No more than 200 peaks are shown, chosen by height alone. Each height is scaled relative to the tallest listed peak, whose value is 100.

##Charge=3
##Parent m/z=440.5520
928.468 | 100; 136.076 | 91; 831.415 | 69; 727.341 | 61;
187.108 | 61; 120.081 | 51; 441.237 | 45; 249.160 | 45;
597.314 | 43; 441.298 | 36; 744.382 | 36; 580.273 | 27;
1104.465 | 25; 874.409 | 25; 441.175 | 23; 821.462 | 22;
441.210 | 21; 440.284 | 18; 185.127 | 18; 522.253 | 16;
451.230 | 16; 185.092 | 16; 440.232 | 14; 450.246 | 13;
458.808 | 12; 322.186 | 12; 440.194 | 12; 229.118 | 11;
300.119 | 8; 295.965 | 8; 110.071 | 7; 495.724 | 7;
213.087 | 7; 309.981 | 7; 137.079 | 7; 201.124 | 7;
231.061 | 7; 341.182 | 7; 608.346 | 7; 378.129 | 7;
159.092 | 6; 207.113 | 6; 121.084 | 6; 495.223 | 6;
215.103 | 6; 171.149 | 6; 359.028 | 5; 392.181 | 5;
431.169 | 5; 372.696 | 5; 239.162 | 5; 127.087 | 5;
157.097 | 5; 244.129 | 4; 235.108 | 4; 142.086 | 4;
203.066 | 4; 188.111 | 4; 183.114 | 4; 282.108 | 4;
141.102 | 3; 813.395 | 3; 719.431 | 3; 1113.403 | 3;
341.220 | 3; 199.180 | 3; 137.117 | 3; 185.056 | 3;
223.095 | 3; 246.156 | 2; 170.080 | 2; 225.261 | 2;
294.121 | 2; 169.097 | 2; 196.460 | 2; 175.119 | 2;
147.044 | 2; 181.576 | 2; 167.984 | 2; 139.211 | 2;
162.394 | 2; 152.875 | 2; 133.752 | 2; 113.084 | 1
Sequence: YLDPSFFQHR[+10.0083], almost certain
Modified residues: a heavy SILAC label on R10
Monoisotopic mass: 1318.6334 Da
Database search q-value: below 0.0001
From protein: Transmembrane 9 superfamily member 3 (TM9SF3, Q9HD45)
Location: 211-220
Neutral mass: 1318.634 Da
Explained peaks:
110.07: Imm-H
120.08: Imm-F
121.08: Imm-F M+1
136.08: Imm-Y
137.08: Imm-Y M+1
157.10: internal PS-CO
185.09: internal PS
185.13: y(1)
201.12: internal LD-CO
207.11: internal SF-CO
213.09: internal DP
229.12: internal LD
235.11: internal SF
249.16: a(2)
282.11: internal DPS-H2O
300.12: internal DPS
322.19: y(2)
372.70: y(5)^2
392.18: b(3)
450.25: y(3)
522.25: y(8)^2
597.31: y(4)
744.38: y(5)
831.42: y(6)
928.47: y(7)

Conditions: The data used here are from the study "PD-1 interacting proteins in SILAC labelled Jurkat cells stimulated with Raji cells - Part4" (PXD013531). Species of origin: Homo sapiens. Jurkat-PD-1-OST cells mixed with SILAC heavy (Lys8/Arg10) Raji cells plus SEE, lysed in n-dodecyl-β-maltoside, Strep-Tactin affinity purification, trypsin digestion; Orbitrap Fusion Lumos HCD data-dependent acquisition. Digestion of the proteins employed trypsin. Spectra from Orbitrap Fusion Lumos. Fragments with a clear isotope pattern were recalculated as singly charged ions.